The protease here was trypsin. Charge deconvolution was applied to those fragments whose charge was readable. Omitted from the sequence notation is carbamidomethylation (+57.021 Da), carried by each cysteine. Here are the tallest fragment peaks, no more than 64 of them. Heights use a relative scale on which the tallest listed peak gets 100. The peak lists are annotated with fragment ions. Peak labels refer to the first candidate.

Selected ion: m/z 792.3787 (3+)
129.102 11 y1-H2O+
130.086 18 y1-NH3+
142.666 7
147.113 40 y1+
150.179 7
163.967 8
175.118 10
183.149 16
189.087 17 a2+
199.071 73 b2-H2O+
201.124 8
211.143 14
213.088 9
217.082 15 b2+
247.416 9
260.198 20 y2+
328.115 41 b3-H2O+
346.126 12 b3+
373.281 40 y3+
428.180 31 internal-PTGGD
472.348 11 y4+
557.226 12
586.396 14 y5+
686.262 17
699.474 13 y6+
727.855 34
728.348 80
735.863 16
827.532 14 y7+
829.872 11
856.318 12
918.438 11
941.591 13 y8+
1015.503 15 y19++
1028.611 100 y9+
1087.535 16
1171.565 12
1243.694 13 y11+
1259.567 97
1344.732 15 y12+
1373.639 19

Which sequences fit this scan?
1. DTEPTGGDEETSQSNQLNVLIK (99%)

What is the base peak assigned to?
The annotation at m/z 1028.611 is y9+, which stands for the last 9 residues (SNQLNVLIK), charge 1+.